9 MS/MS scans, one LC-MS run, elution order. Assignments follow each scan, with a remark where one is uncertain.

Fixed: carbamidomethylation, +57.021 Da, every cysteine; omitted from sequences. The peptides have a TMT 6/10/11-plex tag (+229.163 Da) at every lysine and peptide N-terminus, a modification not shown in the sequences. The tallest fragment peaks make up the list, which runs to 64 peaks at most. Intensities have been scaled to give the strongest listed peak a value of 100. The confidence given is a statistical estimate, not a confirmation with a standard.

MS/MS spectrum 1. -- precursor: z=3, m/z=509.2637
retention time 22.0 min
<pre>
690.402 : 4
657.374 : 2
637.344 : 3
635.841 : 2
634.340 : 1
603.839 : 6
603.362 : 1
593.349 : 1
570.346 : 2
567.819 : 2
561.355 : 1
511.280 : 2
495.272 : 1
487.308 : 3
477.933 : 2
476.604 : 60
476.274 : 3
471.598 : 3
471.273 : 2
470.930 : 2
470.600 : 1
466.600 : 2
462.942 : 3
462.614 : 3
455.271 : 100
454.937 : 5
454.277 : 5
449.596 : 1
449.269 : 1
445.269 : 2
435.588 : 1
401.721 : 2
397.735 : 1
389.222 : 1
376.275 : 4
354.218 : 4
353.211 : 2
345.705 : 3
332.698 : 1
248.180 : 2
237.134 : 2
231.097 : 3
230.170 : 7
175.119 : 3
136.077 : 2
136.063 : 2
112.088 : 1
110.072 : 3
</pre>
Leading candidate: LSGM(ox)SPRPLS(ph)R
Conf.: 95%
Next best: LSGM(ox)S(ph)PRPLSR, probability 5%
Bond coverage: 3 of 10; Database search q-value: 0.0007; Stretches of unproven order: L1-G3, S5-S10
Ion assignments (best match):
<pre>
690.402 : 4 = ?
657.374 : 2 = b5-CH4SO
637.344 : 3 = ?
635.841 : 2 = ?
634.340 : 1 = b4
603.839 : 6 = ?
603.362 : 1 = ?
593.349 : 1 = ?
570.346 : 2 = b4-CH4SO
567.819 : 2 = ?
561.355 : 1 = ?
511.280 : 2 = ?
495.272 : 1 = ?
487.308 : 3 = b3
477.933 : 2 = ?
476.604 : 60 = precursor-H3PO4+++
476.274 : 3 = ?
471.598 : 3 = ?
471.273 : 2 = ?
470.930 : 2 = ?
470.600 : 1 = ?
466.600 : 2 = ?
462.942 : 3 = ?
462.614 : 3 = ?
455.271 : 100 = ?
454.937 : 5 = ?
454.277 : 5 = y4-H3PO4
449.596 : 1 = ?
449.269 : 1 = ?
445.269 : 2 = ?
435.588 : 1 = ?
401.721 : 2 = ?
397.735 : 1 = y7-H3PO4++
389.222 : 1 = ?
376.275 : 4 = ?
354.218 : 4 = y6-H3PO4++
353.211 : 2 = ?
345.705 : 3 = ?
332.698 : 1 = ?
248.180 : 2 = ?
237.134 : 2 = ?
231.097 : 3 = ?
230.170 : 7 = whole tag
175.119 : 3 = y1
136.077 : 2 = ?
136.063 : 2 = ?
112.088 : 1 = R-NH3 immonium
110.072 : 3 = ?
</pre>

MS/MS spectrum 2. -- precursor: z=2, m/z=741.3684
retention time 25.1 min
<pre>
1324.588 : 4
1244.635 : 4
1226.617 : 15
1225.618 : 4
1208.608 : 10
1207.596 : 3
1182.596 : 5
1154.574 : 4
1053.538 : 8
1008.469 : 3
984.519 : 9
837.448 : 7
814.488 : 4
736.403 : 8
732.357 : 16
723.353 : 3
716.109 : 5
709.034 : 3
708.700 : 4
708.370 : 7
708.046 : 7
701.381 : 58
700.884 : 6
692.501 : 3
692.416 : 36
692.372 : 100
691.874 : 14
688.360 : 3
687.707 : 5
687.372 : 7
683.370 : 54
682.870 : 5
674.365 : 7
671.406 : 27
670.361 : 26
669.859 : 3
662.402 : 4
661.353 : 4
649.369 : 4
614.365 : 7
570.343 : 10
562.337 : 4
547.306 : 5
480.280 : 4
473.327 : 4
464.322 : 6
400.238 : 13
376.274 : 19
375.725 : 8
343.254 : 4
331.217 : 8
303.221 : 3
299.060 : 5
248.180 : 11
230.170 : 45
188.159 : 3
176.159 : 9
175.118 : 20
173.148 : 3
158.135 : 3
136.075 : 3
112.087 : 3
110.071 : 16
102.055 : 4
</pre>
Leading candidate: TS(ph)FTSSGEK
Conf.: 99%
Bond coverage: 7 of 8; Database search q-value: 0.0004; Stretches of unproven order: G7-E8
Ion assignments:
<pre>
1324.588 : 4 = ?
1244.635 : 4 = ?
1226.617 : 15 = ?
1225.618 : 4 = ?
1208.608 : 10 = ?
1207.596 : 3 = ?
1182.596 : 5 = ?
1154.574 : 4 = ?
1053.538 : 8 = y8-H3PO4
1008.469 : 3 = ?
984.519 : 9 = y7
837.448 : 7 = y6
814.488 : 4 = ?
736.403 : 8 = y5
732.357 : 16 = precursor-H2O++
723.353 : 3 = ?
716.109 : 5 = ?
709.034 : 3 = ?
708.700 : 4 = ?
708.370 : 7 = ?
708.046 : 7 = ?
701.381 : 58 = ?
700.884 : 6 = ?
692.501 : 3 = ?
692.416 : 36 = ?
692.372 : 100 = precursor-H3PO4++
691.874 : 14 = ?
688.360 : 3 = ?
687.707 : 5 = ?
687.372 : 7 = ?
683.370 : 54 = ?
682.870 : 5 = ?
674.365 : 7 = ?
671.406 : 27 = ?
670.361 : 26 = ?
669.859 : 3 = ?
662.402 : 4 = ?
661.353 : 4 = ?
649.369 : 4 = y4
614.365 : 7 = ?
570.343 : 10 = ?
562.337 : 4 = y3
547.306 : 5 = b3-H3PO4
480.280 : 4 = ?
473.327 : 4 = ?
464.322 : 6 = ?
400.238 : 13 = b2-H3PO4
376.274 : 19 = y1
375.725 : 8 = ?
343.254 : 4 = ?
331.217 : 8 = b1
303.221 : 3 = a1
299.060 : 5 = ?
248.180 : 11 = ?
230.170 : 45 = whole tag
188.159 : 3 = ?
176.159 : 9 = ?
175.118 : 20 = ?
173.148 : 3 = ?
158.135 : 3 = ?
136.075 : 3 = ?
112.087 : 3 = ?
110.071 : 16 = ?
102.055 : 4 = E immonium
</pre>

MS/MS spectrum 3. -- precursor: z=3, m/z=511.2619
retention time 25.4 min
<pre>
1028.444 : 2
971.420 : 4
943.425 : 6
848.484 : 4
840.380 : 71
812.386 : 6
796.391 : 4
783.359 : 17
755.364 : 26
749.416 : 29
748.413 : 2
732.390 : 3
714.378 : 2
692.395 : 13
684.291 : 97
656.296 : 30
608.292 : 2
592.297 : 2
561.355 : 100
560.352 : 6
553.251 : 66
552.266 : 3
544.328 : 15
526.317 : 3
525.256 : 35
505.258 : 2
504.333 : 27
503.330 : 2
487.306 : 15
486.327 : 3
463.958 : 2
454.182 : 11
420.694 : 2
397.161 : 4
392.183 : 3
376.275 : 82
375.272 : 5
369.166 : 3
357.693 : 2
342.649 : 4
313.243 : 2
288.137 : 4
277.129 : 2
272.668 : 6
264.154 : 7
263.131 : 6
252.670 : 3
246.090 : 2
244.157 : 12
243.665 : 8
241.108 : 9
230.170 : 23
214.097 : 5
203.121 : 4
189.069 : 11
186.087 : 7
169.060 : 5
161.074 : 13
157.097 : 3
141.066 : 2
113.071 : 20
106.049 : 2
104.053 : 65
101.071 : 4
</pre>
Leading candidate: TADS(ph)VCGKR
Conf.: 25%
Next best: T(ph)ADSVCGKR, probability 10%
Ion assignments (best match):
<pre>
1028.444 : 2 = ?
971.420 : 4 = ?
943.425 : 6 = ?
848.484 : 4 = y5
840.380 : 71 = ?
812.386 : 6 = ?
796.391 : 4 = ?
783.359 : 17 = b5
755.364 : 26 = ?
749.416 : 29 = y4
748.413 : 2 = ?
732.390 : 3 = y4-NH3
714.378 : 2 = ?
692.395 : 13 = ?
684.291 : 97 = b4
656.296 : 30 = ?
608.292 : 2 = ?
592.297 : 2 = ?
561.355 : 100 = ?
560.352 : 6 = ?
553.251 : 66 = ?
552.266 : 3 = ?
544.328 : 15 = ?
526.317 : 3 = ?
525.256 : 35 = ?
505.258 : 2 = precursor-H2O+++
504.333 : 27 = ?
503.330 : 2 = ?
487.306 : 15 = ?
486.327 : 3 = ?
463.958 : 2 = ?
454.182 : 11 = ?
420.694 : 2 = ?
397.161 : 4 = ?
392.183 : 3 = ?
376.275 : 82 = ?
375.272 : 5 = ?
369.166 : 3 = ?
357.693 : 2 = ?
342.649 : 4 = ?
313.243 : 2 = ?
288.137 : 4 = ?
277.129 : 2 = ?
272.668 : 6 = ?
264.154 : 7 = ?
263.131 : 6 = ?
252.670 : 3 = ?
246.090 : 2 = ?
244.157 : 12 = ?
243.665 : 8 = ?
241.108 : 9 = ?
230.170 : 23 = whole tag
214.097 : 5 = ?
203.121 : 4 = ?
189.069 : 11 = ?
186.087 : 7 = ?
169.060 : 5 = ?
161.074 : 13 = ?
157.097 : 3 = ?
141.066 : 2 = ?
113.071 : 20 = ?
106.049 : 2 = ?
104.053 : 65 = ?
101.071 : 4 = ?
</pre>

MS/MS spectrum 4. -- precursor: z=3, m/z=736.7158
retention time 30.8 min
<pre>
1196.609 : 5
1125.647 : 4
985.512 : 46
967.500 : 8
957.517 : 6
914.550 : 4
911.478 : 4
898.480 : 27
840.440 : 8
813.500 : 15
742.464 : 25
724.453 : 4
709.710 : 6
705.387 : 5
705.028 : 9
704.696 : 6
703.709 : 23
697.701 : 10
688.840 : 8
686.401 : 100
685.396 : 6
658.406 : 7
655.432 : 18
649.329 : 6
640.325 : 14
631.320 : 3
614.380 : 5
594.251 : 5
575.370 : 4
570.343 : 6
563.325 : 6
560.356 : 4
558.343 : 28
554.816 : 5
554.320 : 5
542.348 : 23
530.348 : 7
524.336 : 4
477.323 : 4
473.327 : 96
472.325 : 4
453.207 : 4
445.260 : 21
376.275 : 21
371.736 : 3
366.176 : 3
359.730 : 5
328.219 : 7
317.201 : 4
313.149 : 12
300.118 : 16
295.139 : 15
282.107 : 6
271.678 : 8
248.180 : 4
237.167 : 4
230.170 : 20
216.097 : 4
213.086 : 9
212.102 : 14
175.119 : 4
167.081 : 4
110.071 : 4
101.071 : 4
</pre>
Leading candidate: SQIQPDSPNTASLS(ph)PK
Conf.: 99%
Bond coverage: 12 of 15; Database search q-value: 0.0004; Stretches of unproven order: P5-D6, P8-N9, S12-L13
Ion assignments:
<pre>
1196.609 : 5 = b9
1125.647 : 4 = y9-H3PO4
985.512 : 46 = b7
967.500 : 8 = b7-H2O
957.517 : 6 = a7
914.550 : 4 = y7-H3PO4
911.478 : 4 = y6
898.480 : 27 = b6
840.440 : 8 = y5
813.500 : 15 = y6-H3PO4
742.464 : 25 = y5-H3PO4
724.453 : 4 = ?
709.710 : 6 = ?
705.387 : 5 = ?
705.028 : 9 = ?
704.696 : 6 = ?
703.709 : 23 = ?
697.701 : 10 = ?
688.840 : 8 = ?
686.401 : 100 = b4
685.396 : 6 = ?
658.406 : 7 = a4
655.432 : 18 = y4-H3PO4
649.329 : 6 = ?
640.325 : 14 = y3
631.320 : 3 = y15+++
614.380 : 5 = ?
594.251 : 5 = ?
575.370 : 4 = ?
570.343 : 6 = ?
563.325 : 6 = y9-H3PO4++
560.356 : 4 = ?
558.343 : 28 = b3
554.816 : 5 = ?
554.320 : 5 = ?
542.348 : 23 = y3-H3PO4
530.348 : 7 = a3
524.336 : 4 = ?
477.323 : 4 = ?
473.327 : 96 = y2
472.325 : 4 = ?
453.207 : 4 = ?
445.260 : 21 = b2
376.275 : 21 = y1
371.736 : 3 = y5-H3PO4++
366.176 : 3 = ?
359.730 : 5 = ?
328.219 : 7 = y4-H3PO4++
317.201 : 4 = b1
313.149 : 12 = int. PNT
300.118 : 16 = int. PDS
295.139 : 15 = int. PNT-H2O
282.107 : 6 = int. PDS-H2O
271.678 : 8 = y3-H3PO4++
248.180 : 4 = ?
237.167 : 4 = y2++
230.170 : 20 = whole tag
216.097 : 4 = int. NT
213.086 : 9 = int. PD
212.102 : 14 = int. PN
175.119 : 4 = ?
167.081 : 4 = ?
110.071 : 4 = ?
101.071 : 4 = Q immonium
</pre>

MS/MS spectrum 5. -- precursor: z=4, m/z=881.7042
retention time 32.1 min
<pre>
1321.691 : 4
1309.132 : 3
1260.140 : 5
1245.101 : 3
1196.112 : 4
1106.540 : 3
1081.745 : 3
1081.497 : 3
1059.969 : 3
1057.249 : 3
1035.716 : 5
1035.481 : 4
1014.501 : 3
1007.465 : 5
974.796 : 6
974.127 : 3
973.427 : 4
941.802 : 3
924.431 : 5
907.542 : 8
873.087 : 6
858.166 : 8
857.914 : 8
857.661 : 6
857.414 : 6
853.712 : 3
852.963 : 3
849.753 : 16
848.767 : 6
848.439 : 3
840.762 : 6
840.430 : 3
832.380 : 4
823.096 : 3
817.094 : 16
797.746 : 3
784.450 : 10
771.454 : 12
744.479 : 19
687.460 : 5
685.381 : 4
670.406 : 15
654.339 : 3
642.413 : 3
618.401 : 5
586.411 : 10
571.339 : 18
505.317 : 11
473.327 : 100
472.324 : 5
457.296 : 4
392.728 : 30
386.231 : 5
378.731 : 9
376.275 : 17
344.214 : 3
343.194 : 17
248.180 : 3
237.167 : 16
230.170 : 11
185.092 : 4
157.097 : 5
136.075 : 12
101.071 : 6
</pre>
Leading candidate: RTES(ph)VPSGINNQVERPAESQQYGTLPK
Conf.: 80%
Next best: RT(ph)ESVPSGINNQVERPAESQQYGTLPK, probability 10%
Ion assignments (best match):
<pre>
1321.691 : 4 = y22++
1309.132 : 3 = b21++
1260.140 : 5 = b21-H3PO4++
1245.101 : 3 = b20++
1196.112 : 4 = b20-H3PO4++
1106.540 : 3 = ?
1081.745 : 3 = ?
1081.497 : 3 = ?
1059.969 : 3 = ?
1057.249 : 3 = ?
1035.716 : 5 = ?
1035.481 : 4 = ?
1014.501 : 3 = ?
1007.465 : 5 = ?
974.796 : 6 = ?
974.127 : 3 = ?
973.427 : 4 = ?
941.802 : 3 = ?
924.431 : 5 = ?
907.542 : 8 = y6
873.087 : 6 = b21+++
858.166 : 8 = ?
857.914 : 8 = ?
857.661 : 6 = ?
857.414 : 6 = ?
853.712 : 3 = ?
852.963 : 3 = ?
849.753 : 16 = ?
848.767 : 6 = ?
848.439 : 3 = ?
840.762 : 6 = ?
840.430 : 3 = ?
832.380 : 4 = ?
823.096 : 3 = ?
817.094 : 16 = ?
797.746 : 3 = ?
784.450 : 10 = b5-H3PO4
771.454 : 12 = ?
744.479 : 19 = y5
687.460 : 5 = y4
685.381 : 4 = b4-H3PO4
670.406 : 15 = ?
654.339 : 3 = ?
642.413 : 3 = ?
618.401 : 5 = ?
586.411 : 10 = y3
571.339 : 18 = ?
505.317 : 11 = ?
473.327 : 100 = y2
472.324 : 5 = ?
457.296 : 4 = ?
392.728 : 30 = b5-H3PO4++
386.231 : 5 = ?
378.731 : 9 = ?
376.275 : 17 = y1
344.214 : 3 = ?
343.194 : 17 = b4-H3PO4++
248.180 : 3 = ?
237.167 : 16 = y2++
230.170 : 11 = whole tag
185.092 : 4 = int. PS
157.097 : 5 = int. PS-CO
136.075 : 12 = Y immonium
101.071 : 6 = Q immonium
</pre>

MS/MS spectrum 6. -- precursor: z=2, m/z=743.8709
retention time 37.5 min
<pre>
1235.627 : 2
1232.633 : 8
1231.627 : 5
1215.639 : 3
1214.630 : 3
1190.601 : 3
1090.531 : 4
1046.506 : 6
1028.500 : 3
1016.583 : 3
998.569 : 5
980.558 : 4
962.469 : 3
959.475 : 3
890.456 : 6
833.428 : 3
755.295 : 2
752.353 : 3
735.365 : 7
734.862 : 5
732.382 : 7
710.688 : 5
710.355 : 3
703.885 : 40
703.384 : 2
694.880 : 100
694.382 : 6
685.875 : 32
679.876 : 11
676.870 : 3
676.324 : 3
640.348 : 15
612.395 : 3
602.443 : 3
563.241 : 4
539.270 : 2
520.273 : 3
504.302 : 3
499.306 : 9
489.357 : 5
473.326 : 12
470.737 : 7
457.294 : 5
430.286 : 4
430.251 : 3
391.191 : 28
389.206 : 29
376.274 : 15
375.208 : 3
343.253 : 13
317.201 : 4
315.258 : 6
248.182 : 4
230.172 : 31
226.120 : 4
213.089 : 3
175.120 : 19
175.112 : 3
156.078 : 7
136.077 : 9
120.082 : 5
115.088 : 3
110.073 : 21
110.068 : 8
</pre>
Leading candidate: LSS(ph)LTLGDSER
Conf.: 98%
Bond coverage: 7 of 10; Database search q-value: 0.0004; Stretches of unproven order: L4-T5, G7-D8, S9-E10
Ion assignments:
<pre>
1235.627 : 2 = ?
1232.633 : 8 = ?
1231.627 : 5 = ?
1215.639 : 3 = b10-H3PO4 iso1
1214.630 : 3 = b10-H3PO4
1190.601 : 3 = ?
1090.531 : 4 = ?
1046.506 : 6 = y10-H3PO4
1028.500 : 3 = ?
1016.583 : 3 = ?
998.569 : 5 = b8-H3PO4
980.558 : 4 = ?
962.469 : 3 = ?
959.475 : 3 = y9-H3PO4
890.456 : 6 = y8
833.428 : 3 = ?
755.295 : 2 = ?
752.353 : 3 = ?
735.365 : 7 = precursor-NH3++
734.862 : 5 = precursor-H2O++
732.382 : 7 = ?
710.688 : 5 = ?
710.355 : 3 = ?
703.885 : 40 = ?
703.384 : 2 = ?
694.880 : 100 = precursor-H3PO4++
694.382 : 6 = ?
685.875 : 32 = ?
679.876 : 11 = ?
676.870 : 3 = ?
676.324 : 3 = y6
640.348 : 15 = ?
612.395 : 3 = b4-H3PO4
602.443 : 3 = ?
563.241 : 4 = y5
539.270 : 2 = ?
520.273 : 3 = ?
504.302 : 3 = ?
499.306 : 9 = b3-H3PO4
489.357 : 5 = ?
473.326 : 12 = ?
470.737 : 7 = ?
457.294 : 5 = ?
430.286 : 4 = b2
430.251 : 3 = ?
391.191 : 28 = y3
389.206 : 29 = ?
376.274 : 15 = ?
375.208 : 3 = ?
343.253 : 13 = b1
317.201 : 4 = ?
315.258 : 6 = a1
248.182 : 4 = ?
230.172 : 31 = whole tag
226.120 : 4 = ?
213.089 : 3 = ?
175.120 : 19 = y1
175.112 : 3 = ?
156.078 : 7 = ?
136.077 : 9 = ?
120.082 : 5 = ?
115.088 : 3 = ?
110.073 : 21 = ?
110.068 : 8 = ?
</pre>

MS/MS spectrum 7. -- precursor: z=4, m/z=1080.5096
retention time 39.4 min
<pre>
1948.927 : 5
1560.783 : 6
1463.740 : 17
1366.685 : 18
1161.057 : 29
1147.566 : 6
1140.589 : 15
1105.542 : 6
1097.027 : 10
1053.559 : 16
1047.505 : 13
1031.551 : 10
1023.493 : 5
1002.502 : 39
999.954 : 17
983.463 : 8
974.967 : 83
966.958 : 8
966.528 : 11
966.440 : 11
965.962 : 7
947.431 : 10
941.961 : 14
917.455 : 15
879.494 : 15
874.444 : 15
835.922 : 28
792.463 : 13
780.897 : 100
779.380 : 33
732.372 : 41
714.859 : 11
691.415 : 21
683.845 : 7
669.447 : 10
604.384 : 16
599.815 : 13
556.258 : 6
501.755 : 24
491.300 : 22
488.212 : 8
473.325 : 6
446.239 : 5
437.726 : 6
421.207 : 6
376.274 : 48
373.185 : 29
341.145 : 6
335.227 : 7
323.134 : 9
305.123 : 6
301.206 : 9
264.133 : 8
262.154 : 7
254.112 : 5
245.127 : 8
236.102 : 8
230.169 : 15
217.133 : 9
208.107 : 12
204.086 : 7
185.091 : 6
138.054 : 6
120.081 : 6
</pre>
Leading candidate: AHQGNHQPVTEELYDPFQPSSS(ph)PPPESSSSTSLDK
Conf.: 65%
Next best: AHQGNHQPVTEELYDPFQPS(ph)SSPPPESSSSTSLDK, probability 15%; AHQGNHQPVTEELYDPFQPSS(ph)SPPPESSSSTSLDK, probability 15%
Ion assignments (best match):
<pre>
1948.927 : 5 = b15
1560.783 : 6 = y13
1463.740 : 17 = y12
1366.685 : 18 = y11
1161.057 : 29 = b18++
1147.566 : 6 = ?
1140.589 : 15 = y9
1105.542 : 6 = ?
1097.027 : 10 = b17++
1053.559 : 16 = y8
1047.505 : 13 = ?
1031.551 : 10 = ?
1023.493 : 5 = b16++
1002.502 : 39 = b7
999.954 : 17 = y17++
983.463 : 8 = ?
974.967 : 83 = b15++
966.958 : 8 = ?
966.528 : 11 = y7
966.440 : 11 = ?
965.962 : 7 = b15-H2O++
947.431 : 10 = ?
941.961 : 14 = ?
917.455 : 15 = b14++
879.494 : 15 = y6
874.444 : 15 = b6
835.922 : 28 = b13++
792.463 : 13 = y5
780.897 : 100 = y13++
779.380 : 33 = b12++
732.372 : 41 = y12++
714.859 : 11 = b11++
691.415 : 21 = y4
683.845 : 7 = y11++
669.447 : 10 = ?
604.384 : 16 = y3
599.815 : 13 = b9++
556.258 : 6 = int. PVTEE
501.755 : 24 = b7++
491.300 : 22 = y2
488.212 : 8 = int. DPFQ
473.325 : 6 = ?
446.239 : 5 = ?
437.726 : 6 = b6++
421.207 : 6 = int. PPPE
376.274 : 48 = y1
373.185 : 29 = int. PFQ
341.145 : 6 = ?
335.227 : 7 = ?
323.134 : 9 = ?
305.123 : 6 = ?
301.206 : 9 = b1
264.133 : 8 = ?
262.154 : 7 = ?
254.112 : 5 = ?
245.127 : 8 = int. PF
236.102 : 8 = ?
230.169 : 15 = whole tag
217.133 : 9 = int. PF-CO
208.107 : 12 = ?
204.086 : 7 = ?
185.091 : 6 = int. PS
138.054 : 6 = ?
120.081 : 6 = F immonium
</pre>

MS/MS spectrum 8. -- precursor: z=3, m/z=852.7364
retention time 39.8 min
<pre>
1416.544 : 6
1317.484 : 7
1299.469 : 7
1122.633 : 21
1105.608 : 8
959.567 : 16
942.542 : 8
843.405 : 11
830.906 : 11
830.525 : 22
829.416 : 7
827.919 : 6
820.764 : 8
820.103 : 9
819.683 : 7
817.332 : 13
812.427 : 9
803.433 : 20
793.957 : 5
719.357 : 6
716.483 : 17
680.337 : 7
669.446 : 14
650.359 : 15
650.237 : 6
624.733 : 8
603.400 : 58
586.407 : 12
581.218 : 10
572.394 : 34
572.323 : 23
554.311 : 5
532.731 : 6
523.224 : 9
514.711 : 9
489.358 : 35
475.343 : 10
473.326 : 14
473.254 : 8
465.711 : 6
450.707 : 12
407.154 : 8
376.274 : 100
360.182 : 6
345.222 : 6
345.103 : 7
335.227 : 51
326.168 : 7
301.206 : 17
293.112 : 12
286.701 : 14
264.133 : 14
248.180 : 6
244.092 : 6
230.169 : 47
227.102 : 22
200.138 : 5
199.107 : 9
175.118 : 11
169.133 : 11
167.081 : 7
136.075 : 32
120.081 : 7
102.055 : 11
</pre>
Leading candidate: SSS(ph)VM(ox)NDDSSVYENLNIK
Conf.: 45%
Next best: SS(ph)SVM(ox)NDDSSVYENLNIK, probability 30%; S(ph)SSVM(ox)NDDSSVYENLNIK, probability 25%
Ion assignments (best match):
<pre>
1416.544 : 6 = b11-H2O
1317.484 : 7 = b10-H2O
1299.469 : 7 = ?
1122.633 : 21 = y7
1105.608 : 8 = y7-NH3
959.567 : 16 = y6
942.542 : 8 = y6-NH3
843.405 : 11 = ?
830.906 : 11 = ?
830.525 : 22 = y5
829.416 : 7 = ?
827.919 : 6 = ?
820.764 : 8 = ?
820.103 : 9 = ?
819.683 : 7 = ?
817.332 : 13 = b5
812.427 : 9 = ?
803.433 : 20 = ?
793.957 : 5 = ?
719.357 : 6 = b5-H3PO4
716.483 : 17 = y4
680.337 : 7 = ?
669.446 : 14 = ?
650.359 : 15 = ?
650.237 : 6 = ?
624.733 : 8 = ?
603.400 : 58 = y3
586.407 : 12 = ?
581.218 : 10 = ?
572.394 : 34 = ?
572.323 : 23 = b4-H3PO4
554.311 : 5 = ?
532.731 : 6 = ?
523.224 : 9 = ?
514.711 : 9 = ?
489.358 : 35 = y2
475.343 : 10 = ?
473.326 : 14 = ?
473.254 : 8 = b3-H3PO4
465.711 : 6 = ?
450.707 : 12 = ?
407.154 : 8 = int. YEN
376.274 : 100 = y1
360.182 : 6 = ?
345.222 : 6 = ?
345.103 : 7 = int. NDD
335.227 : 51 = ?
326.168 : 7 = ?
301.206 : 17 = ?
293.112 : 12 = int. YE
286.701 : 14 = ?
264.133 : 14 = ?
248.180 : 6 = ?
244.092 : 6 = int. EN
230.169 : 47 = whole tag
227.102 : 22 = ?
200.138 : 5 = ?
199.107 : 9 = ?
175.118 : 11 = ?
169.133 : 11 = ?
167.081 : 7 = ?
136.075 : 32 = Y immonium
120.081 : 7 = ?
102.055 : 11 = E immonium
</pre>

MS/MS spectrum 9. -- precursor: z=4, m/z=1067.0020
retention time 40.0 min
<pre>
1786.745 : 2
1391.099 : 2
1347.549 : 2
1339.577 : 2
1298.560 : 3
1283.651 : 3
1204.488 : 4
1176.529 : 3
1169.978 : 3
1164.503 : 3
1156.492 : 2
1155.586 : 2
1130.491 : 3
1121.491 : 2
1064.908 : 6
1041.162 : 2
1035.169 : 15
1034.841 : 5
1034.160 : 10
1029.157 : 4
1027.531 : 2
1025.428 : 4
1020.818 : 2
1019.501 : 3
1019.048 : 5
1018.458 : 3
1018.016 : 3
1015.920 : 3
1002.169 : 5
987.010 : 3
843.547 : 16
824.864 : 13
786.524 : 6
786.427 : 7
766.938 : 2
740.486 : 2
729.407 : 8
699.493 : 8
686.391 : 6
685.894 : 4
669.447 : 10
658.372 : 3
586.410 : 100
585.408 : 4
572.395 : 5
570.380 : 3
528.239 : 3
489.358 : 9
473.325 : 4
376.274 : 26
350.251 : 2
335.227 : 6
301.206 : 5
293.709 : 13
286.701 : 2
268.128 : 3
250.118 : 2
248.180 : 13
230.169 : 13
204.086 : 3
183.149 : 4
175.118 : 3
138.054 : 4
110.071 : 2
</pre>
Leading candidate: DDEHSENEVFS(ph)GQESEPISPTSPSPTSNQGSLPLK
Conf.: 40%
Next best: DDEHSENEVFSGQES(ph)EPISPTSPSPTSNQGSLPLK, probability 25%; DDEHS(ph)ENEVFSGQESEPISPTSPSPTSNQGSLPLK, probability 20%
Ion assignments (best match):
<pre>
1786.745 : 2 = ?
1391.099 : 2 = ?
1347.549 : 2 = b22-NH3++
1339.577 : 2 = ?
1298.560 : 3 = ?
1283.651 : 3 = ?
1204.488 : 4 = b19-H2O++
1176.529 : 3 = ?
1169.978 : 3 = b18++
1164.503 : 3 = b19-H3PO4++
1156.492 : 2 = ?
1155.586 : 2 = ?
1130.491 : 3 = ?
1121.491 : 2 = ?
1064.908 : 6 = b16++
1041.162 : 2 = ?
1035.169 : 15 = ?
1034.841 : 5 = ?
1034.160 : 10 = ?
1029.157 : 4 = ?
1027.531 : 2 = ?
1025.428 : 4 = ?
1020.818 : 2 = ?
1019.501 : 3 = ?
1019.048 : 5 = ?
1018.458 : 3 = ?
1018.016 : 3 = ?
1015.920 : 3 = b16-H3PO4++
1002.169 : 5 = ?
987.010 : 3 = ?
843.547 : 16 = y6
824.864 : 13 = ?
786.524 : 6 = y5
786.427 : 7 = ?
766.938 : 2 = ?
740.486 : 2 = ?
729.407 : 8 = y12++
699.493 : 8 = y4
686.391 : 6 = y11++ iso1
685.894 : 4 = y11++
669.447 : 10 = ?
658.372 : 3 = ?
586.410 : 100 = y3
585.408 : 4 = ?
572.395 : 5 = ?
570.380 : 3 = ?
528.239 : 3 = int. PTSNQ
489.358 : 9 = y2
473.325 : 4 = ?
376.274 : 26 = y1
350.251 : 2 = y4++
335.227 : 6 = ?
301.206 : 5 = ?
293.709 : 13 = y3++
286.701 : 2 = ?
268.128 : 3 = ?
250.118 : 2 = ?
248.180 : 13 = ?
230.169 : 13 = whole tag
204.086 : 3 = ?
183.149 : 4 = ?
175.118 : 3 = ?
138.054 : 4 = ?
110.071 : 2 = H immonium
</pre>

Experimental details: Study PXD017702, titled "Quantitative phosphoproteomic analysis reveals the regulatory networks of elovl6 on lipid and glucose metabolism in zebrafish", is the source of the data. The sample under study is from Danio rerio. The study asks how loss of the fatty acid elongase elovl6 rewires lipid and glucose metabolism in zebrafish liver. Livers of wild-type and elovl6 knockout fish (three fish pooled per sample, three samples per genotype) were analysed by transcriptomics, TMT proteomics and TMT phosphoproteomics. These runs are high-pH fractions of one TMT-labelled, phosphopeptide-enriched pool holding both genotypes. The sample: material: liver; extract: IMAC phosphopeptide enrichment; tmt mix: wild type and elovl6 knockout livers. For digestion, trypsin was used. Instrument = Q Exactive Plus; fragmentation = HCD.